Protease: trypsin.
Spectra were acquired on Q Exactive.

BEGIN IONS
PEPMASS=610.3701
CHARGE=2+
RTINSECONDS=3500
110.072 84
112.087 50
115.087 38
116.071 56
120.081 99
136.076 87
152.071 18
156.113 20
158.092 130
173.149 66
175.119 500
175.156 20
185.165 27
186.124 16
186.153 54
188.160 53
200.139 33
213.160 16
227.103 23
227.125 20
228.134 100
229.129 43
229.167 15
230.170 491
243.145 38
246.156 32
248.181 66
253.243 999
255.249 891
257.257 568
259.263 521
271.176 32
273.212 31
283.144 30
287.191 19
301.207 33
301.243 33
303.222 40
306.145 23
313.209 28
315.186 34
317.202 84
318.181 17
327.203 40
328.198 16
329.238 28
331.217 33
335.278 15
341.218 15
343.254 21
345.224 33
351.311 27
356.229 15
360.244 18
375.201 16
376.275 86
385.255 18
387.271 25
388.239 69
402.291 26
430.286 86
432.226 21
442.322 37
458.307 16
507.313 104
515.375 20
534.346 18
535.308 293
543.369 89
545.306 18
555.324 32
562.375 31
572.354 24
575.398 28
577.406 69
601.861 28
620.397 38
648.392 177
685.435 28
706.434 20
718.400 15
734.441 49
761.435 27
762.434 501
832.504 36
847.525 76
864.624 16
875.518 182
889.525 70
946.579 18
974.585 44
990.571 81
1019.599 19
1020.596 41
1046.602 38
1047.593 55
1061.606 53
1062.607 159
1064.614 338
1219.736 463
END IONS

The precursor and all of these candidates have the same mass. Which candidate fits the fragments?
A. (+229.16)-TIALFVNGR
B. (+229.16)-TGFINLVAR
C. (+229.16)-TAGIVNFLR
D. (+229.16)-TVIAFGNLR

Answer: B
b and y ions matched to peaks: 3 for A, 15 for B, 5 for C and 5 for D.

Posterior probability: 0.99
Peak labels: {"y1 +R": 175.12, "y2 +A": 246.16, "y3 +V": 345.22, "y4 +L": 458.31, "y5 +N": 572.35, "y6 +I": 685.44, "y7 +F": 832.50, "y8 +G": 889.53, "b1 +(+229.16)-T": 331.22, "b2 +G": 388.24, "b3 +F": 535.31, "b4 +I": 648.39, "b5 +N": 762.43, "b6 +L": 875.52, "b7 +V": 974.59, "y1-17": 158.09, "y2-17": 229.13, "y3-17": 328.20, "y5-17": 555.32, "a1": 303.22, "a2": 360.24, "a3": 507.31, "a4": 620.40, "a5": 734.44, "a6": 847.53, "p-17^2+": 601.86, "p": 1219.74, "int. GFI": 318.18, "int. NLV": 327.20, "int. INL": 341.22, "int. FIN": 375.20, "int. GFIN": 432.23, "Imm-R-17": 112.09, "Imm-F": 120.08, "whole tag": 230.17}